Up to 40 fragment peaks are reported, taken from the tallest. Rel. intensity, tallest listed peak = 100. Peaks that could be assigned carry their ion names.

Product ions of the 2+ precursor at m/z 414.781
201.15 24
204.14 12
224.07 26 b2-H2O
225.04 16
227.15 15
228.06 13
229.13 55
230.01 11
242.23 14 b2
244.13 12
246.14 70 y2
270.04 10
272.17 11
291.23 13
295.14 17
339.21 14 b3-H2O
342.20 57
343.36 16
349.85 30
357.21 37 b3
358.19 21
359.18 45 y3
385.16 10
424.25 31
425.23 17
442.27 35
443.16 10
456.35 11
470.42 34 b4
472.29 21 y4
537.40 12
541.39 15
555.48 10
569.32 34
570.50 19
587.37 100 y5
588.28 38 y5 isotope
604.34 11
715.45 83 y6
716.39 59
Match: IKDIIVK
Reliability: 99%
Mods: none
Monoisotopic mass: 827.5480 Da
Intensity explained: 44%
Bond coverage: 5 of 6
Precursor neutral mass: 827.547 Da
Stretches of unproven order: V6-K7

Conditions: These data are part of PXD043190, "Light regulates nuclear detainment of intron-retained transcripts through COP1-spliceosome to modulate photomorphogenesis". The sample originates from Arabidopsis thaliana. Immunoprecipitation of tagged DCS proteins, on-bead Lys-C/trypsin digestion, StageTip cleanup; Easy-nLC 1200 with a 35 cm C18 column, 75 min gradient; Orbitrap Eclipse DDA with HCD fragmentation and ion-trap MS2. Experimental condition: genotype: DCS5 overexpression (YFP tag); treatment: immunoprecipitation bait DCS5 (YFP tag). Protease for the digest: trypsin. Fragmentation was carried out by HCD. Expect fragment mass errors of up to 0.5 m/z.